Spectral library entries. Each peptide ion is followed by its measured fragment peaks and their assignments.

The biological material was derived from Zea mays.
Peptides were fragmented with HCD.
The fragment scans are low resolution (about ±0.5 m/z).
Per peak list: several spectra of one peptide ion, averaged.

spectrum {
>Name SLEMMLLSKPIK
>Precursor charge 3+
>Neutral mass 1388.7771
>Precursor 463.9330
m/z (Th)     Abundance    label
120.20       9
128.18       6
129.18       17
130.21       9
147.15       10           y1
159.07       3
167.07       8
172.25       3
173.13       100          a2
174.12       11
175.09       3
183.07       8            b2-18
185.08       13
187.06       6
199.16       4
201.12       15           b2
211.14       5
215.08       5
216.12       12
217.11       10
227.09       3
233.06       17
234.11       3
235.04       7
243.05       7
245.07       7
260.13       3            y2
261.02       16
262.04       3
262.98       6
329.16       2
330.11       3            b3
339.20       4            y3-18
341.23       3
343.21       2            y6^2
357.14       32           y3
358.14       11           y3 isotope
374.06       11
375.07       3
376.08       3
392.05       6
399.54       3
436.25       2
445.20       2
485.30       6            y4
486.23       3
487.17       3
517.20       4            b9^2
530.91       3            y9^2
539.25       3
572.33       16           y5
573.30       7            y5 isotope
574.30       3
586.46       4
588.22       3
595.47       4            y10^2
685.44       22           y6
686.41       9            y6 isotope
687.34       2
798.49       15           y7
799.48       7            y7 isotope
929.53       9            y8
930.53       6            y8 isotope
931.51       2
}
How sure: firm, 99%